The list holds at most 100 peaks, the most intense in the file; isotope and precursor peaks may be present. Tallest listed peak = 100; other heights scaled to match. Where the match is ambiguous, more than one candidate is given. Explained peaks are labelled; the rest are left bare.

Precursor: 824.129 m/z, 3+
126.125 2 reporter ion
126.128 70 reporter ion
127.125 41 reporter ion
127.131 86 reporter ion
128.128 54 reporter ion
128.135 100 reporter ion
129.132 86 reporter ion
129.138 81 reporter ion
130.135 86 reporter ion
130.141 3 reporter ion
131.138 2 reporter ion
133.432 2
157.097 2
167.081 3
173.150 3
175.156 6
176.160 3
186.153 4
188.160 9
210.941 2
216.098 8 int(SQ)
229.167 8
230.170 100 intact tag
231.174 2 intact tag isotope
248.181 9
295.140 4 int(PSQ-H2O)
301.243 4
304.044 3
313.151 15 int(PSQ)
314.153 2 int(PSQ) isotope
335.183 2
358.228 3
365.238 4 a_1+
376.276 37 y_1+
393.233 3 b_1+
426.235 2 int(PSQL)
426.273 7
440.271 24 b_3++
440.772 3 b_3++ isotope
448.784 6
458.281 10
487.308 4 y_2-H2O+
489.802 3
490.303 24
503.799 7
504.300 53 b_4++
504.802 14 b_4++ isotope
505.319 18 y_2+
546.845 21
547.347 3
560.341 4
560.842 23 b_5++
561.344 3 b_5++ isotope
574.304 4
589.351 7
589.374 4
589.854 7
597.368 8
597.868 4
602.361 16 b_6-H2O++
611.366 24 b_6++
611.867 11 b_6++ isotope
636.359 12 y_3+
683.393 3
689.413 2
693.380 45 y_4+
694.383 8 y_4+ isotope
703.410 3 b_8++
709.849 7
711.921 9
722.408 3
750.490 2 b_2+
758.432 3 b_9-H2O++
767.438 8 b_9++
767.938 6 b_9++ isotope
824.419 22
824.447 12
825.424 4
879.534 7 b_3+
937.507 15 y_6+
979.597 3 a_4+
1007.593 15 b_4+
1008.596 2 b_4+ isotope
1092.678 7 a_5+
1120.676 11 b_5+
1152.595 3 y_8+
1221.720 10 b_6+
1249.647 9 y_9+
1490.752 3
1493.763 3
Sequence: [+229.1629]-YK[+229.1629]EQLTPSQLMGMEK[+229.1629] (high)
Molecular formula: C101[13C]12H187N22[15N]3O31S2
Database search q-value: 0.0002
Source protein: Transcription factor A, mitochondrial (Tfam, P40630)
Organism: Mus musculus
Observed mass: 2469.365 Da
Order taken from the database: L10-M11

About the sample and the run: Source species: Mus musculus. Sample details: material: liver. The protease here was trypsin. The instrument was Q Exactive HF.